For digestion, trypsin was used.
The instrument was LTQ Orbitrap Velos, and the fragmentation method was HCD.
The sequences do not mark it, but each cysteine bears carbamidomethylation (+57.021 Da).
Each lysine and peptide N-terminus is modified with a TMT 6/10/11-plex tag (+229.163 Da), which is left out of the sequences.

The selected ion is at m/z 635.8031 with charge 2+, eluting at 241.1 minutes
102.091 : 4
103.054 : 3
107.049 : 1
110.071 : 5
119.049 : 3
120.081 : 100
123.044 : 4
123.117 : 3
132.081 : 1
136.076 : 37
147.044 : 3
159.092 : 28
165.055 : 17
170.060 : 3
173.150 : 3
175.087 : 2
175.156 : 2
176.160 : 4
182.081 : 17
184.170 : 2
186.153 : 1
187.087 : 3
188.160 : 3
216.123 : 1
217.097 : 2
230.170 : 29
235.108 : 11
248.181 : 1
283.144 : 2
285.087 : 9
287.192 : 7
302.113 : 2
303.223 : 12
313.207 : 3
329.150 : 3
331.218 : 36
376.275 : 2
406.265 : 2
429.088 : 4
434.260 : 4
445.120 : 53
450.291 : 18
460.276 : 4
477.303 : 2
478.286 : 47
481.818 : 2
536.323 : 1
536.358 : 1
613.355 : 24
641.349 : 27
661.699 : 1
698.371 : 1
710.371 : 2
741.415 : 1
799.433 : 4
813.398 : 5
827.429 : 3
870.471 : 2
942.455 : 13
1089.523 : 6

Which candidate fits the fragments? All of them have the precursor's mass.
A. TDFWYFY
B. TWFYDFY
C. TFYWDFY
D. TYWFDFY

Best fit: C
A count of matched b and y ions gives 5 for A, 6 for B, 8 for C and 6 for D.

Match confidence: secure
Peaks accounted for: 120.081 immonium F, 136.076 immonium Y, 159.092 immonium W, 182.081 y1, 230.170 cleaved tag, 302.113 internal WD, 303.223 a1, 329.150 y2, 331.218 b1, 450.291 a2, 460.276 b2-H2O, 478.286 b2, 613.355 a3, 641.349 b3, 799.433 a4, 827.429 b4, 942.455 b5, 1089.523 b6